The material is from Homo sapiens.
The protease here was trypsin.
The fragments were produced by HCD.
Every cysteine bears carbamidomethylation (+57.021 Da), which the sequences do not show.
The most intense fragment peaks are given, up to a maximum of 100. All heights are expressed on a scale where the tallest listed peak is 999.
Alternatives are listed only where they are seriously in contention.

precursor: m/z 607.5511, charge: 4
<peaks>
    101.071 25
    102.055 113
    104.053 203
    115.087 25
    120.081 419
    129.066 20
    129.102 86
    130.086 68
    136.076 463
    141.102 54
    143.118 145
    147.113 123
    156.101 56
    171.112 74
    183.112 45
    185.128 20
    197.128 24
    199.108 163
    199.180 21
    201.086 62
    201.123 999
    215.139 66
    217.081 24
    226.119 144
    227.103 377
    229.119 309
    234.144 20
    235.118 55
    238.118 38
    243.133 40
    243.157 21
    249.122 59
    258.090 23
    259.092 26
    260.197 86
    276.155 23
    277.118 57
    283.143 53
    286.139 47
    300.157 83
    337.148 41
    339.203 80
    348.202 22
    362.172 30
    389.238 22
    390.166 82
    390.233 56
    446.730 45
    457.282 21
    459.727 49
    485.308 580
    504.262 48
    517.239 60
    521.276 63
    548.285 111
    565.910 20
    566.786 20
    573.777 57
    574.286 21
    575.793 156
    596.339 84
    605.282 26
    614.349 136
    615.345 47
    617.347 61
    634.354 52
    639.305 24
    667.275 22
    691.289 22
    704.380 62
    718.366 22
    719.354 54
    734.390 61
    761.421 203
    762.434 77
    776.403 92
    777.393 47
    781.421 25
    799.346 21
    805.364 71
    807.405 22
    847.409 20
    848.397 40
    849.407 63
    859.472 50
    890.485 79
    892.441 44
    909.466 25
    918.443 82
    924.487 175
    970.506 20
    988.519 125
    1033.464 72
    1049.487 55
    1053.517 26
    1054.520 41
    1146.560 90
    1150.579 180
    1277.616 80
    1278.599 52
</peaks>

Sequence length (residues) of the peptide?
Number of residues: 20.

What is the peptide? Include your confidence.
1. DIAEPHIPCLMPEYFEPQIK [confident, 99%]

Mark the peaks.
m/z 101.071: Imm-Q
m/z 102.055: Imm-E
m/z 104.053: Imm-M
m/z 120.081: Imm-F
m/z 129.102: y1-H2O
m/z 130.086: y1-NH3
m/z 136.076: Imm-Y
m/z 147.113: y1
m/z 185.128: IA internal
m/z 199.108: EP-CO internal
m/z 201.086: AE internal
m/z 201.123: a2
m/z 226.119: PQ internal
m/z 227.103: EP internal
m/z 229.119: b2
m/z 235.118: PH internal
m/z 243.157: y4++
m/z 249.122: FE-CO internal
m/z 258.090: PC internal
m/z 260.197: y2
m/z 277.118: FE internal
m/z 300.157: b3
m/z 339.203: PQI internal
m/z 348.202: PHI internal
m/z 390.166: PEY internal
m/z 485.308: y4
m/z 517.239: b9++
m/z 566.786: y9-H2O++
m/z 573.777: b10++
m/z 575.793: y9++
m/z 596.339: y5-H2O
m/z 614.349: y5
m/z 639.305: b11++
m/z 718.366: PHIPCL internal
m/z 761.421: y6
m/z 776.403: b7
m/z 924.487: y7
m/z 1033.464: b9
m/z 1053.517: y8
m/z 1146.560: b10
m/z 1150.579: y9
m/z 1277.616: b11

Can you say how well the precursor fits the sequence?
The error is +4.2 ppm relative to the theoretical m/z of 607.5485.

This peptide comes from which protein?
Small ribosomal subunit protein mS39 (PTCD3, Q96EY7), residues 131 to 150.

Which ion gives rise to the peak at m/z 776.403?
m/z 776.403 is assigned as b7, that is, the first 7 residues (DIAEPHI), charge 1+.

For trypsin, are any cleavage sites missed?
None present.